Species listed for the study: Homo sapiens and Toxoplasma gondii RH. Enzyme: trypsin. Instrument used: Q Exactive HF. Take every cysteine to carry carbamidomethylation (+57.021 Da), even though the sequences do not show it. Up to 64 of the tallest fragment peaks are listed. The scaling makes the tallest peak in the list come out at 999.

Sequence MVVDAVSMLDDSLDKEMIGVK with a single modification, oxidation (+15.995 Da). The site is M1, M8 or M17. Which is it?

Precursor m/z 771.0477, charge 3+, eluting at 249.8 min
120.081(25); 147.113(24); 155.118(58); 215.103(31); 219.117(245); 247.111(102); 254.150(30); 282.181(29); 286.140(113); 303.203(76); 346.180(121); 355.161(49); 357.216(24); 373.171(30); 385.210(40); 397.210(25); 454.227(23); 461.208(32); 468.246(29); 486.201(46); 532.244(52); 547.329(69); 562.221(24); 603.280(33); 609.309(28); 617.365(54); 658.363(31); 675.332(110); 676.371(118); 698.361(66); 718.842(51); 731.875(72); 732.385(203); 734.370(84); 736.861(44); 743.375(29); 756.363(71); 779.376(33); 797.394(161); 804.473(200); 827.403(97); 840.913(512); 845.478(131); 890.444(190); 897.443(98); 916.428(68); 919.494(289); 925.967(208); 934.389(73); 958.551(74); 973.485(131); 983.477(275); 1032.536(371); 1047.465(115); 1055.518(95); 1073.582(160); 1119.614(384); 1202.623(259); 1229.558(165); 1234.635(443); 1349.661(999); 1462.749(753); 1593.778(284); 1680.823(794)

The site is M1, and the peptide is written M(ox)VVDAVSMLDDSLDKEMIGVK. M1, not M8, is consistent with y15(2+) at 840.913, y14 at 1593.778 and y15 at 1680.823. The ions y12 at 1349.661, y13 at 1462.749 and y15 at 1680.823 fit M1 and not M17.

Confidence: near certain, 99%
Peak labels: y1 at 147.113, internal VD at 215.103, a2 at 219.117, b2 at 247.111, b3-CH4SO at 282.181, internal VDA at 286.140, y3 at 303.203, b3 at 346.180, internal DKE-H2O at 355.161, internal LDK at 357.216, internal DKE at 373.171, internal VVDA at 385.210, b4-CH4SO at 397.210, b4 at 461.208, b5-CH4SO at 468.246, b5 at 532.244, y5 at 547.329, y11-NH3(2+) at 609.309, y6-H2O at 658.363, y12(2+) at 675.332, y6 at 676.371, y13(2+) at 731.875, y14(2+) at 797.394, y7 at 804.473, y15(2+) at 840.913, y16(2+) at 890.444, y8 at 919.494, y17(2+) at 925.967, y18(2+) at 983.477, y10 at 1119.614, y11 at 1234.635, y12 at 1349.661, y13 at 1462.749, y14 at 1593.778, y15 at 1680.823